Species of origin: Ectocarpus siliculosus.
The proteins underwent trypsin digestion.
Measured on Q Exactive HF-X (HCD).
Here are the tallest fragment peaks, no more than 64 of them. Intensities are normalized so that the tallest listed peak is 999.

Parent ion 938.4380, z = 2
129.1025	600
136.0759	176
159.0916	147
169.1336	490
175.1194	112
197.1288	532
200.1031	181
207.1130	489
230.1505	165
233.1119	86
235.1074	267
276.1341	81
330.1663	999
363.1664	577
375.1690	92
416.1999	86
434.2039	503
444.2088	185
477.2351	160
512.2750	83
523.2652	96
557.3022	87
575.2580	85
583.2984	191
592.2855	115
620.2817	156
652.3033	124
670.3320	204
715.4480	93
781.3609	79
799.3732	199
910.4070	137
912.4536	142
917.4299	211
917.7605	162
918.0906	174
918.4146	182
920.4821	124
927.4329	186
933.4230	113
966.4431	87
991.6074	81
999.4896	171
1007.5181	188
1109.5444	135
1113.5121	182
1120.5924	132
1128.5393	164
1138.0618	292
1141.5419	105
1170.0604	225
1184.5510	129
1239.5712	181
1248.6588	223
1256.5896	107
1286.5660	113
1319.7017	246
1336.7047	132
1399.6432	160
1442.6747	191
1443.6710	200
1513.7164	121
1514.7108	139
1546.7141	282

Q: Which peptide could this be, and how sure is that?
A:
1) SFQAWQESGAGHLFPVD	0.99

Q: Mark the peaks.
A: 159.0916 -> imm(W), 207.1130 -> a2, 233.1119 -> y2, 235.1074 -> b2, 330.1663 -> y3, 363.1664 -> b3, 416.1999 -> b4-H2O, 434.2039 -> b4, 477.2351 -> y4, 592.2855 -> a5, 620.2817 -> b5, 912.4536 -> y9, 999.4896 -> y10, 1128.5393 -> y11, 1239.5712 -> y12-NH3, 1256.5896 -> y12, 1286.5660 -> b12, 1399.6432 -> b13, 1442.6747 -> y13, 1443.6710 -> y13 iso1, 1513.7164 -> y14, 1514.7108 -> y14 iso1, 1546.7141 -> b14